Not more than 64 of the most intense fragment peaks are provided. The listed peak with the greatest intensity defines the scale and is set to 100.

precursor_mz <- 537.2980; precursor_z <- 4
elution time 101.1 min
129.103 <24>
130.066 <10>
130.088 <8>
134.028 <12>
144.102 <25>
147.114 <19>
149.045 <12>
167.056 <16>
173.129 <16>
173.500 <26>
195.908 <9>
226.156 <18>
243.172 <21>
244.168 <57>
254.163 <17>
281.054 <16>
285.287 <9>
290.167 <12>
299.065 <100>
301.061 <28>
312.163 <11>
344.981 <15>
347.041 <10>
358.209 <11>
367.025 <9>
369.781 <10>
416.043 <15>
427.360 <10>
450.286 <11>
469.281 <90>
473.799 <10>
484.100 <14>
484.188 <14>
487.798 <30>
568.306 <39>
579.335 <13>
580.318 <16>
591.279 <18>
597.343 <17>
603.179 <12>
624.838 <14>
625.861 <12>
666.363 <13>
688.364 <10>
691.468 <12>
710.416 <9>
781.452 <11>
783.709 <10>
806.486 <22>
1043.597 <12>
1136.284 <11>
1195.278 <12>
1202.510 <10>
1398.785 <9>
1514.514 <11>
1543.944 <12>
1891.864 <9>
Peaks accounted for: 147.114 y1 | 244.168 y2 | 469.281 y5 | 597.343 y6 | 710.416 y7 | 254.163 b2 | 691.468 b6 | 806.486 b7 | 487.798 b9(2+) | 568.306 b10(2+) | 129.103 y1-H2O | 130.088 y1-NH3 | 226.156 y2-H2O | 580.318 y6-NH3 | 666.363 b12-H2O(2+)
Possible identities: {"RPKPLVDPAC[Carboxymethyl]ITSIQPGAPK": "99%"}
Mods: carboxymethylation on C10; Calculated mass: 2145.1616 Da; Precursor error: +0.6 ppm; Matched intensity: 38%; Backbone bonds with an ion: 10 of 19; Species: Homo sapiens; Measured neutral mass: 2145.163 Da

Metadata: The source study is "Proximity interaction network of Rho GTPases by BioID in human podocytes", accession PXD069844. Sample species: Homo sapiens. Sample details: material: immortalized podocytes, streptavidin pulldown; treatment: BioID bait Cdc42; genotype: nucleotide-free mutant. The protease used was trypsin. Run on Orbitrap Fusion.